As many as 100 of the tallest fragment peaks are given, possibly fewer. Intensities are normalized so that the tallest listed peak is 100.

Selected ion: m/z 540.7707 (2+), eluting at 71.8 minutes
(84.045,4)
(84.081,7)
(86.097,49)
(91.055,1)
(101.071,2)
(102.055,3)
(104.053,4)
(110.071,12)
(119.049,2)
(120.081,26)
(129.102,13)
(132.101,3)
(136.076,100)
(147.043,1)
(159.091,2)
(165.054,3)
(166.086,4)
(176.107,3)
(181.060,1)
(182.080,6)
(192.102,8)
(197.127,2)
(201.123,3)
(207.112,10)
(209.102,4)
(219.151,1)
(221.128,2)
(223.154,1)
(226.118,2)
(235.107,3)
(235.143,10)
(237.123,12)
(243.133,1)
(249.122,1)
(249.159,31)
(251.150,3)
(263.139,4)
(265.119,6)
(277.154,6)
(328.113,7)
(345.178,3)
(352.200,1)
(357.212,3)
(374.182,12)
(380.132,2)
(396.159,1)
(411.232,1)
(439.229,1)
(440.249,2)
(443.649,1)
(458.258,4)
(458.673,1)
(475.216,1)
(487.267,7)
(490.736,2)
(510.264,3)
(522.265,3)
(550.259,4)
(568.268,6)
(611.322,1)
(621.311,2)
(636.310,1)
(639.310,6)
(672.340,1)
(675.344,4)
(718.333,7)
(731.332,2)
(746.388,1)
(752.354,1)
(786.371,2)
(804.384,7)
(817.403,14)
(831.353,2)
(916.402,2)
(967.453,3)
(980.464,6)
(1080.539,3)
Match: LYESTLHAF (prob. 99%)
Modified residues: none
Chemical formula: C51H73N11O15
Theoretical neutral mass: 1079.5288 Da
Cleavages seen: 7 of 8
Source protein: Protein GREB1 (GREB1, Q4ZG55)
Location: 1484-1492
Species: Homo sapiens
Neutral mass: 1079.527 Da
Fragment matches:
84.045  E-18 immonium
86.097  L/I immonium
102.055  E immonium
110.071  H immonium
120.081  F immonium
136.076  Y immonium
166.086  y1
209.102  HA internal
223.154  LH-28 internal
237.123  y2
249.159  a2
251.150  LH internal
277.154  b2
352.200  TLH internal
374.182  y3
439.229  STLH internal
475.216  b4-18
487.267  y4
675.344  y6
786.371  y7-18
804.384  y7
967.453  y8
1080.539  parent

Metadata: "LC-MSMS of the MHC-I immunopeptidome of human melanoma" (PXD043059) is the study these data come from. The material is from Homo sapiens. Recorded for this sample: extract: MHC class I immunoprecipitated peptides. The spectra come from peptides that were not subjected to protease digestion. The mass spectrometer used for acquisition was orbitrap.